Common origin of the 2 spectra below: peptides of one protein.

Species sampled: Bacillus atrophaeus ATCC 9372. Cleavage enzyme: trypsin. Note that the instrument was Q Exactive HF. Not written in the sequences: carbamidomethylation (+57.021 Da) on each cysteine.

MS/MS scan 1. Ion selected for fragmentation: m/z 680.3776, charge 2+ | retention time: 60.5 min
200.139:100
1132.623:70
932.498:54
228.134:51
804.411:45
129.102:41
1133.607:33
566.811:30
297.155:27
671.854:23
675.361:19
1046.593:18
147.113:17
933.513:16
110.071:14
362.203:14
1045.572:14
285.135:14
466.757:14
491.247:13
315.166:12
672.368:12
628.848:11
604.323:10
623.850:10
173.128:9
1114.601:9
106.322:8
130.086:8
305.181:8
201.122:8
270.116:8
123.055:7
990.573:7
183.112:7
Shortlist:
1. NISLKEAIEGGTK - confident, 99%
Ion assignments: 129.102 is y1-H2O+, 130.086 is y1-NH3+, 147.113 is y1+, 173.128 is internal-IS-CO, 183.112 is internal-IS-H2O, 200.139 is a2+, 201.122 is internal-IS, 228.134 is b2+, 297.155 is b3-H2O+, 305.181 is y3+, 315.166 is b3+, 362.203 is y4+, 466.757 is y9++, 491.247 is y5+, 566.811 is y11++, 604.323 is y6+, 671.854 is p-NH3++, 675.361 is y7+, 804.411 is y8+, 932.498 is y9+, 1045.572 is y10+, 1114.601 is y11-H2O+, 1132.623 is y11+

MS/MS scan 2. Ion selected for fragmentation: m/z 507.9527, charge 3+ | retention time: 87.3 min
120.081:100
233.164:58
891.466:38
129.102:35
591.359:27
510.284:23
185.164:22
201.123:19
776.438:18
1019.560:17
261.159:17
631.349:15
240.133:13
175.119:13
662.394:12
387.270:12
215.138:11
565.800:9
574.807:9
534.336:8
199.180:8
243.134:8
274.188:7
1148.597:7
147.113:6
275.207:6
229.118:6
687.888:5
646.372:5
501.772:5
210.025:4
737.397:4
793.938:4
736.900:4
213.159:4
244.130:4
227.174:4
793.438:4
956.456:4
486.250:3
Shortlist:
1. FLIEKDNAGFIVR - confident, 99%
Ion assignments: 120.081 is imm. F, 175.119 is y1+, 185.164 is internal-IV-CO, 199.180 is internal-LI-CO, 213.159 is internal-IV, 215.138 is internal-IE-CO, 227.174 is internal-LI, 233.164 is a2+, 243.134 is internal-IE, 244.130 is internal-KD, 261.159 is b2+, 274.188 is y2+, 387.270 is y3+, 501.772 is y9-NH3++, 510.284 is y9++, 534.336 is y4+, 565.800 is y10-H2O++, 574.807 is y10++, 591.359 is y5+, 631.349 is y11++, 662.394 is y6+, 687.888 is y12++, 776.438 is y7+, 891.466 is y8+, 1019.560 is y9+, 1148.597 is y10+

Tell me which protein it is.
Putative cysteine ligase BshC (bshC, A0ABN3Z9N7).

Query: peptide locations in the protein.
FLIEKDNAGFIVR (293-305), NISLKEAIEGGTK (395-407).

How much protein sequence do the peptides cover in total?
26 of 539 residues (5%).